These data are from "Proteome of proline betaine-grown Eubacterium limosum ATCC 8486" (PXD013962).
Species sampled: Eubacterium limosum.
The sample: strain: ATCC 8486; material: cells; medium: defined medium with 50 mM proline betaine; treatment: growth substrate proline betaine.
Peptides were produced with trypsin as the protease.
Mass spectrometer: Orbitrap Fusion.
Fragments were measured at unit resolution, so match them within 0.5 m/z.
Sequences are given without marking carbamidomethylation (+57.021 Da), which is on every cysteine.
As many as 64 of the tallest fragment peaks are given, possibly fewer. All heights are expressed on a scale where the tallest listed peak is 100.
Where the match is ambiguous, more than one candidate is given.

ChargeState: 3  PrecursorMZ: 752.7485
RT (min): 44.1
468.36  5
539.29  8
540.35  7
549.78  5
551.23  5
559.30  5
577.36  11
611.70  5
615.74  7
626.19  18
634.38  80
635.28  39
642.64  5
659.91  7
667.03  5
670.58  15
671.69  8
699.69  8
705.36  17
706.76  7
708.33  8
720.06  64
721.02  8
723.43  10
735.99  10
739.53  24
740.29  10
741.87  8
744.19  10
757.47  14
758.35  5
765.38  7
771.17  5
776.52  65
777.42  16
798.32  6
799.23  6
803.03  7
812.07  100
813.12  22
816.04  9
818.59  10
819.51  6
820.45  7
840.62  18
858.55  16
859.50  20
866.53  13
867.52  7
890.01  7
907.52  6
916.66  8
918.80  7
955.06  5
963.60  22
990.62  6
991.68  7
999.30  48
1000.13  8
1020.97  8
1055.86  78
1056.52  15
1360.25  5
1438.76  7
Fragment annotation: 577.36 [y5] | 634.38 [y6] | 705.36 [y7] | 818.59 [y8] | 816.04 [y16++] | 859.50 [y17++] | 539.29 [b6] | 757.47 [b8] | 858.55 [b9] | 670.58 [b14++] | 1438.76 [b15] | 720.06 [b15++] | 776.52 [b16++] | 812.07 [b17++] | 840.62 [b18++] | 999.30 [b21++] | 1055.86 [b22++] | 559.30 [y5-H2O] | 739.53 [b8-H2O] | 803.03 [b17-H2O++] | 963.60 [b20++ or y19-H2O++] | 635.28 [y6 isotope] | 758.35 [b8 isotope] | 819.51 [y8 isotope]
Hits:
1. AAIGILSMTPAEIAVIAGDMAIK [99%]
Elemental formula: C100H174N24O30S2 | Mass error: -1.4 ppm | Backbone bonds with an ion: 11 of 22 | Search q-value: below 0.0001 | From protein: BMC domain-containing protein (B2M23_09580, A0A0U3E633) | Residues: 54-76 | Organism: Eubacterium limosum | Neutral mass: 2255.224 Da